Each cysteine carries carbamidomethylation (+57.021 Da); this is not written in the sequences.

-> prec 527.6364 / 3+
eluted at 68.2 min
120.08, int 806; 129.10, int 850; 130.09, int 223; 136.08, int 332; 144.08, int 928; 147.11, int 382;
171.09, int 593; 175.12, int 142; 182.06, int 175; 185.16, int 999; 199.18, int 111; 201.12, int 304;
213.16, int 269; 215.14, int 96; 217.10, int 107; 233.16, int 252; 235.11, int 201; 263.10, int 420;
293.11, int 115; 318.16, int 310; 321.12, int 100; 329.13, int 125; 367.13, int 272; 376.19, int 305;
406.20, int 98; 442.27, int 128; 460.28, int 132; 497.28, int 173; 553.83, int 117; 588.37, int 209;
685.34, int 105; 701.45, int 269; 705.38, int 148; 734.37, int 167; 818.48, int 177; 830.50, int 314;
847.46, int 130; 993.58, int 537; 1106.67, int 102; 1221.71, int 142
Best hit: VLFDIYEIKEAIK - firm
Modified residues: none
Error: +0.8 ppm
Share of listed intensity explained: 49%
From protein: Annexin A11 (ANXA11, P50995)
Species: Homo sapiens
Order taken from the database: V1-L2, F3-D4, E10-I12
Annotated peaks: 120.08 is immonium F | 129.10 is y1-H2O | 130.09 is y1-NH3 | 136.08 is immonium Y | 147.11 is y1 | 185.16 is a2 | 213.16 is b2 | 376.19 is int. LFD | 406.20 is int. IYE | 442.27 is y4-H2O | 460.28 is y4 | 497.28 is y8^2+ | 553.83 is y9^2+ | 588.37 is y5 | 701.45 is y6 | 830.50 is y7

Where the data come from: The sample derives from Homo sapiens. Conditions of this sample: clinical group: histologically normal; time: fetal; material: gut; extract: basic reversed-phase peptide fractionation; method: basic reversed-phase fractionation, LTQ Orbitrap Elite; fraction: 02. Fragmented using HCD.